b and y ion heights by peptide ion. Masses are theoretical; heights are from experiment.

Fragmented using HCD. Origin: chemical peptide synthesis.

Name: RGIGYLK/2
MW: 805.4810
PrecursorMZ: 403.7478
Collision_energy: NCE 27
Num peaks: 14
147.113 69 y1
214.130 1 b2
260.197 17 y2
274.153 1 b5++
297.186 1 y5++
327.214 2 b3
330.695 1 b6++
384.235 23 b4
423.260 1 y3
480.282 2 y4
547.299 100 b5
593.366 1 y5
650.387 2 y6
660.383 65 b6

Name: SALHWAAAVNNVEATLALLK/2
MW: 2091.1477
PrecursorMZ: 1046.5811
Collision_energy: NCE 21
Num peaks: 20
147.113 20 y1
260.197 17 y2
373.281 18 y3
409.219 43 b4
444.318 15 y4
595.299 100 b5
666.336 58 b6
737.373 68 b7
808.410 78 b8
860.444 33 b17++
907.478 82 b9
911.005 40 y17++
916.986 16 b18++
973.528 37 b19++
1021.521 23 b10
1185.684 89 y11
1284.752 56 y12
1355.789 55 y13
1497.864 72 y15
1683.943 30 y16

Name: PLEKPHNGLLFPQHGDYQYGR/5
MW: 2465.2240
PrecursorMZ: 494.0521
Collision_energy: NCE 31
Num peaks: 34
175.119 13 y1
198.106 3 y3++
211.144 22 b2
232.140 40 y2
262.135 1 y4++
340.187 9 b3
351.700 3 b6++
395.204 100 y3
407.520 3 y10+++
408.722 5 b7++
437.233 21 b8++
468.282 2 b4
493.775 92 b9++
498.220 19 y8++
523.262 6 y4
550.317 70 b10++
555.967 2 b15+++
562.249 1 y9++
594.309 29 b16+++
610.776 31 y10++
623.851 9 b11++
648.664 8 b17+++
684.310 4 y11++
686.326 5 y5
691.350 1 b18+++
702.393 4 b6
736.406 2 b13++
858.374 8 y7
873.458 2 b8
890.960 2 b16++
972.492 2 b17++
986.542 3 b9
995.433 8 y8
1123.492 1 y9

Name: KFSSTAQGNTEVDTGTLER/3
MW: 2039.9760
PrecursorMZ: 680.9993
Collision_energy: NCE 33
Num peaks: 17
175.119 19 y1
417.246 8 y3
511.749 18 b10++
518.293 11 y4
551.282 7 b5
575.315 32 y5
622.320 15 b6
676.362 59 y6
750.378 17 b7
762.352 6 b15++
791.389 100 y7
807.400 19 b8
890.458 64 y8
921.442 13 b9
1019.500 23 y9
1120.548 9 y10
1151.533 15 b11

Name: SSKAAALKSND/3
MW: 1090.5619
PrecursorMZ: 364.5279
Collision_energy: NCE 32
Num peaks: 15
134.045 92 y1
175.071 31 b2
223.124 8 b5++
248.088 7 y2
303.166 29 b3
335.120 18 y3
374.203 76 b4
422.748 12 b9++
445.241 91 b5
459.256 98 y9++
463.215 100 y4
516.278 67 b6
576.299 42 y5
629.362 24 b7
647.336 10 y6

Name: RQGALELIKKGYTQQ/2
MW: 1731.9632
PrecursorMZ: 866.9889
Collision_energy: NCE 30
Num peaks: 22
147.076 15 y1
275.135 11 y2
376.183 19 y3
413.226 6 b4
526.310 6 b5
569.359 16 b10++
596.267 11 y5
597.870 7 b11++
655.352 24 b6
679.401 27 b12++
724.362 37 y6
729.925 39 b13++
768.436 29 b7
793.954 100 b14++
852.457 27 y7
881.520 69 b8
965.541 9 y8
1009.615 52 b9
1078.625 6 y9
1137.710 46 b10
1194.732 5 b11
1357.795 15 b12

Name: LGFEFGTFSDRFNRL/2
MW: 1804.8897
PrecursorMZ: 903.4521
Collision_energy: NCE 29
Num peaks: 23
171.113 1 b2
288.203 2 y2
318.181 4 b3
402.246 2 y3
447.224 5 b4
527.775 1 y8++
578.299 1 y9++
594.292 2 b5
606.810 2 y10++
651.314 1 b6
680.344 17 y11++
705.415 15 y5
744.865 2 y12++
752.361 1 b7
818.399 2 y13++
837.905 12 b14++
846.910 100 y14++
899.430 1 b8
907.474 1 y7
1101.489 4 b10
1212.612 1 y10
1257.590 1 b11
1359.680 1 y11

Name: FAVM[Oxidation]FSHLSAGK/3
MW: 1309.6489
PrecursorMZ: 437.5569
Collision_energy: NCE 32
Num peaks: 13
147.113 100 y1
204.134 72 y2
219.113 68 b2
275.171 35 y3
362.203 48 y4
423.727 16 y8++
475.287 35 y5
497.245 71 y9++
546.779 31 y10++
612.346 41 y6
699.378 45 y7
846.447 76 y8
993.482 21 y9

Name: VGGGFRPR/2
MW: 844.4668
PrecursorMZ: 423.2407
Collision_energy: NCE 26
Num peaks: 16
157.097 35 b2
175.119 24 y1
214.119 9 b3
271.140 3 b4
272.172 42 y2
288.174 3 y4++
316.685 8 y5++
345.196 41 y6++
373.706 100 y7++
418.208 4 b5
428.273 3 y3
574.310 31 b6
632.363 4 y5
671.362 18 b7
689.384 65 y6
746.406 72 y7

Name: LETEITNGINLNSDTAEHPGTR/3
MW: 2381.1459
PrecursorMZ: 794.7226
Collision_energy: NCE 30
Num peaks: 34
175.119 5 y1
243.134 63 b2
276.167 2 y2
284.154 3 y5++
333.188 7 y3
344.182 31 b3
430.241 100 y4
434.717 6 y8++
473.224 26 b4
535.747 3 y10++
567.300 35 y5
586.308 4 b5
592.768 9 y11++
649.310 9 y12++
687.356 3 b6
696.342 15 y6
706.332 28 y13++
762.874 9 y14++
767.379 14 y7
791.384 26 y15++
848.406 22 y16++
858.420 2 b8
868.427 25 y8
898.930 48 y17++
955.472 20 y18++
983.454 15 y9
1019.993 6 y19++
1070.486 40 y10
1070.517 40 y20++
1184.529 34 y11
1297.613 10 y12
1411.656 22 y13
1524.740 2 y14
1581.762 2 y15

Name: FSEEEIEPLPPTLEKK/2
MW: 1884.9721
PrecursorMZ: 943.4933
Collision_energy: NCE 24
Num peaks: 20
147.113 6 y1
275.208 8 y2
404.250 5 y3
493.193 8 b4
517.334 6 y4
622.235 22 b5
697.401 6 y12++
735.320 16 b6
761.922 9 y13++
812.488 66 y7
826.443 15 y14++
864.362 23 b7
869.959 9 y15++
961.415 6 b8
1022.624 100 y9
1074.499 19 b9
1151.667 49 y10
1264.751 22 y11
1393.794 9 y12
1522.836 5 y13

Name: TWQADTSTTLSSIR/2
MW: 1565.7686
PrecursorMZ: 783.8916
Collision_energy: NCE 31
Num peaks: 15
175.119 13 y1
288.134 52 b2
288.203 3 y2
375.235 9 y3
416.193 13 b3
462.267 19 y4
487.230 4 b4
575.351 8 y5
676.399 16 y6
777.446 22 y7
864.479 30 y8
965.526 52 y9
1080.553 65 y10
1151.590 100 y11
1279.649 69 y12